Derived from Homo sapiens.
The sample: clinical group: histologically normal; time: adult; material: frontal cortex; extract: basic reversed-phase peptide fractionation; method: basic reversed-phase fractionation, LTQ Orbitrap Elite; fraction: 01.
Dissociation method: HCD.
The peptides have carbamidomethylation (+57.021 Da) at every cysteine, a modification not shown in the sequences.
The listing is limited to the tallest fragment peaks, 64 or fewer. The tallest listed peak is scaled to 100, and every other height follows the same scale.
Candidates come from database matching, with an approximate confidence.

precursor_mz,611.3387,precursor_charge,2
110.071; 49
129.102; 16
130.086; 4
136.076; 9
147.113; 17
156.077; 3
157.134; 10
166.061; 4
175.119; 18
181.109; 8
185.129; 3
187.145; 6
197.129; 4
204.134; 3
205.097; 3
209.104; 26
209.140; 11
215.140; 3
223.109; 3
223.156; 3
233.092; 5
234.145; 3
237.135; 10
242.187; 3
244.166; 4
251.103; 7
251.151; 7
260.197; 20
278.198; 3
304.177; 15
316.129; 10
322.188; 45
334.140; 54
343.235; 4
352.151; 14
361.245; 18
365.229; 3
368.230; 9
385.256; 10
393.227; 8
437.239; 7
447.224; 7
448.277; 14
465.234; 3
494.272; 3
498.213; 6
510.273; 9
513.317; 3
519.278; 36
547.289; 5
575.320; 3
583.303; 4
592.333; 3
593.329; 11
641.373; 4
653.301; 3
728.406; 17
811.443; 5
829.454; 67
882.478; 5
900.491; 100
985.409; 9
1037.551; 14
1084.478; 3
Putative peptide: ALHATSQQPLR, probability 0.99
Mods: none
Calculated monoisotopic mass: 1220.6626 Da
Precursor mass error: +0.2 ppm
Explained intensity: 60%
Backbone bonds with an ion: 8 of 10
Protein match: Septin-8 (SEPTIN8, Q92599)
Location: 412-422
Neutral mass: 1220.663 Da
Explained peaks:
110.071; 49 "imm H"
129.102; 16 "unknown"
130.086; 4 "unknown"
136.076; 9 "unknown"
147.113; 17 "unknown"
156.077; 3 "unknown"
157.134; 10 "a2"
166.061; 4 "unknown"
175.119; 18 "y1"
181.109; 8 "int HA-CO"
185.129; 3 "b2"
187.145; 6 "unknown"
197.129; 4 "unknown"
204.134; 3 "unknown"
205.097; 3 "unknown"
209.104; 26 "int HA"
209.140; 11 "unknown"
215.140; 3 "unknown"
223.109; 3 "unknown"
223.156; 3 "int LH-CO"
233.092; 5 "unknown"
234.145; 3 "unknown"
237.135; 10 "unknown"
242.187; 3 "unknown"
244.166; 4 "unknown"
251.103; 7 "unknown"
251.151; 7 "int LH"
260.197; 20 "unknown"
278.198; 3 "unknown"
304.177; 15 "b3-H2O"
316.129; 10 "unknown"
322.188; 45 "b3"
334.140; 54 "unknown"
343.235; 4 "unknown"
352.151; 14 "unknown"
361.245; 18 "unknown"
365.229; 3 "a4"
368.230; 9 "y3-NH3"
385.256; 10 "y3"
393.227; 8 "b4"
437.239; 7 "unknown"
447.224; 7 "unknown"
448.277; 14 "unknown"
465.234; 3 "unknown"
494.272; 3 "b5"
498.213; 6 "unknown"
510.273; 9 "y9-H2O++"
513.317; 3 "y4"
519.278; 36 "y9++"
547.289; 5 "unknown"
575.320; 3 "unknown"
583.303; 4 "unknown"
592.333; 3 "unknown"
593.329; 11 "unknown"
641.373; 4 "y5"
653.301; 3 "unknown"
728.406; 17 "y6"
811.443; 5 "y7-H2O"
829.454; 67 "y7"
882.478; 5 "y8-H2O"
900.491; 100 "y8"
985.409; 9 "unknown"
1037.551; 14 "y9"
1084.478; 3 "unknown"